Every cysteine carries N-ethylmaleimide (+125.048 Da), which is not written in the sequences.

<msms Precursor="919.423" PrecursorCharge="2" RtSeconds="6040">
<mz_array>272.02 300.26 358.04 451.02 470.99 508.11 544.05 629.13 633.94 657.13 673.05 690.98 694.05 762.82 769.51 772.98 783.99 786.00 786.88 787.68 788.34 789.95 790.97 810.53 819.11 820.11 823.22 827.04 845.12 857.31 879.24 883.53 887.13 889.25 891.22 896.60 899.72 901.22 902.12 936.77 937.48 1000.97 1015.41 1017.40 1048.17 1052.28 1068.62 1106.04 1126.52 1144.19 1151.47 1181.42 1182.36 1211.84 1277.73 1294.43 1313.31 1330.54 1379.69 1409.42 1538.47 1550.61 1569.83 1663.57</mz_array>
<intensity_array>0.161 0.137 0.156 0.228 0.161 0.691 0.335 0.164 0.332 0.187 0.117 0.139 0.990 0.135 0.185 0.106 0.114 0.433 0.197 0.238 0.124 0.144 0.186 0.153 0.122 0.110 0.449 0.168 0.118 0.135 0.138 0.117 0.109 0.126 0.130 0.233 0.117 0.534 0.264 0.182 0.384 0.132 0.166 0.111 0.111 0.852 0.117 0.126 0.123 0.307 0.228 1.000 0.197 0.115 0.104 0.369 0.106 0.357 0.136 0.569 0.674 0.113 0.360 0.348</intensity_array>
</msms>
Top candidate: WIEDLEDNEWGYIR
ID confidence: 99%
Chemical formula: C84H116N20O27
Explained intensity: 61%
Cleavages seen: 11 of 13
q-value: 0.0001
Precursor neutral mass: 1836.831 Da
Order taken from the database: W1-I2, Y12-I13
Identified fragments:
y3: 451.02
y4: 508.11
y5: 694.05
y6: 823.22
y7: 937.48
y8: 1052.28
y9: 1181.42
y10: 1294.43
y11: 1409.42
y12: 1538.47
b4: 544.05
b5: 657.13
b6: 786.00
b7: 901.22
b9: 1144.19
b10: 1330.54
b13: 1663.57
b10-NH3: 1313.31
a2: 272.02
a5: 629.13
b6 13C: 786.88
b7 13C: 902.12
y9 13C: 1182.36

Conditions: Proteins were proteolysed with trypsin. MS2 spectra: CID, acquired on Orbitrap Fusion Lumos. Fragment masses are of low resolution, good to about 0.5 m/z.